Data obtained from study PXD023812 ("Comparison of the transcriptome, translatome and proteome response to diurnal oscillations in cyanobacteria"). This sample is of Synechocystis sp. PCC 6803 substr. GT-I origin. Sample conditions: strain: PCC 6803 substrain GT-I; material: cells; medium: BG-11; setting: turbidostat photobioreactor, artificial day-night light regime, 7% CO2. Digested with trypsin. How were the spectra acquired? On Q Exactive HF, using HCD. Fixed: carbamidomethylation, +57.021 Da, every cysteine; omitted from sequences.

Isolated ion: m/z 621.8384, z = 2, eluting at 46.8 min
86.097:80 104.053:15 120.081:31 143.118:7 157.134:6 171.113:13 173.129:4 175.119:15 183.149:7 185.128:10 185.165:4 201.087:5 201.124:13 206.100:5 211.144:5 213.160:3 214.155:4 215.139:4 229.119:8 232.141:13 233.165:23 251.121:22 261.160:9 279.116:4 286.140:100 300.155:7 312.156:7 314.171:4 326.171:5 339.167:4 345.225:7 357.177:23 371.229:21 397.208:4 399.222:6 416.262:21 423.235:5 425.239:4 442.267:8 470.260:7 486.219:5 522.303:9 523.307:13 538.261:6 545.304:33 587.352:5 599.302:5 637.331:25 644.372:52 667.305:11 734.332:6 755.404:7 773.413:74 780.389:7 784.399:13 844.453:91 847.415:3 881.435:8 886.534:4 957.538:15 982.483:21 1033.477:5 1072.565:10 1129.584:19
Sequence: LGDLAEVEALGR
ID confidence: firm, 99%
Modified residues: none
Monoisotopic mass: 1241.6616 Da
Backbone bonds with an ion: 11 of 11
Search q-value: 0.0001
Species: Synechocystis sp.
Assigned peaks:
* 86.097 = immonium L/I
* 143.118 = a2
* 157.134 = int(LA-CO)
* 171.113 = b2
* 175.119 = y1
* 185.128 = int(LA)
* 201.087 = int(AE)
* 201.124 = int(DL-CO)
* 229.119 = int(DL)
* 232.141 = y2
* 286.140 = b3
* 300.155 = int(DLA)
* 314.171 = int(LAE)
* 345.225 = y3
* 357.177 = int(GDLA)
* 371.229 = a4
* 399.222 = b4
* 416.262 = y4
* 442.267 = a5
* 470.260 = b5
* 545.304 = y5
* 599.302 = b6
* 644.372 = y6
* 755.404 = y7-H2O
* 773.413 = y7
* 844.453 = y8
* 957.538 = y9
* 1072.565 = y10
* 1129.584 = y11